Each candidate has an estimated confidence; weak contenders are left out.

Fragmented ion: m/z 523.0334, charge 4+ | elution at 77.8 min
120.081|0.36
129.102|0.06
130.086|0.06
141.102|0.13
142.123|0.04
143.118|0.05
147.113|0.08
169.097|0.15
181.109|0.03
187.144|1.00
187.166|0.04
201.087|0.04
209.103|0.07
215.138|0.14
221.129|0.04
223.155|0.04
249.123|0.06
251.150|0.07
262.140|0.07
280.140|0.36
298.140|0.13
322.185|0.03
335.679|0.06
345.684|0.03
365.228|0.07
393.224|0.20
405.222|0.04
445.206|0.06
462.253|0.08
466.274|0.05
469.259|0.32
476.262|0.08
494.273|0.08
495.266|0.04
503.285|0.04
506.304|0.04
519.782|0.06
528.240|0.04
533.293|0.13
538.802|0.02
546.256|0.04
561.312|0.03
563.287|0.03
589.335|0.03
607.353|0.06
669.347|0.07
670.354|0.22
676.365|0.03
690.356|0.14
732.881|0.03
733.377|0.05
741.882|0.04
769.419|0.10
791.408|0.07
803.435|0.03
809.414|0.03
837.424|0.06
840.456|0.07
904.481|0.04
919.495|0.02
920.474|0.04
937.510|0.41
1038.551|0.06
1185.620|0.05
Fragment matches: 147.11 -> y1 +K | 262.14 -> y2 +D | 462.25 -> y4 +SL | 533.29 -> y5 +A | 670.35 -> y6 +H | 335.68 -> y6^2 | 769.42 -> y7 +V | 840.46 -> y8 +A | 937.51 -> y9 +P | 469.26 -> y9^2 | 1038.55 -> y10 +T | 519.78 -> y10^2 | 1185.62 -> y11 +F | 741.88 -> y14^2 +PAE | 215.14 -> b2 +TL | 494.27 -> b5 +AAH | 607.35 -> b6 +L | 904.48 -> b9 +PAE | 129.10 -> y1-H2O | 130.09 -> y1-NH3 | 919.50 -> y9-H2O | 920.47 -> y9-NH3 | 732.88 -> y14-H2O^2 | 476.26 -> b5-H2O | 187.14 -> a2 | 466.27 -> a5 | 141.10 -> int. PA-CO | 169.10 -> int. PA | 181.11 -> int. AH-CO | 201.09 -> int. AE | 209.10 -> int. AH | 221.13 -> int. FT-CO | 223.16 -> int. HL-CO | 249.12 -> int. FT | 251.15 -> int. HL | 280.14 -> int. AAH | 298.14 -> int. PAE | 322.19 -> int. AHL | 393.22 -> int. LAAH | 405.22 -> int. PAVH | 445.21 -> int. PAEF | 546.26 -> int. PAEFT | 120.08 -> Imm-F
Shortlist: {"TLAAHLPAEFTPAVHASLDK": "secure"}
Share of listed intensity explained: 84%
Source protein: Hemoglobin subunit alpha (HBA1, P69905)
Location: 109-128
Protein's organism: Homo sapiens
Measured neutral mass: 2088.104 Da
Cleavage: one end was not made by the enzyme

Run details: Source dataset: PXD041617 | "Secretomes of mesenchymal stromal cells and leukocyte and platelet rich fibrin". The sample originates from Homo sapiens. Conditions of this sample: material: L-PRF conditioned medium; extract: conditioned medium, 3 kDa ultrafiltration. Proteolysis was carried out with trypsin. Mass spectrometer LTQ Orbitrap Elite, fragmentation HCD.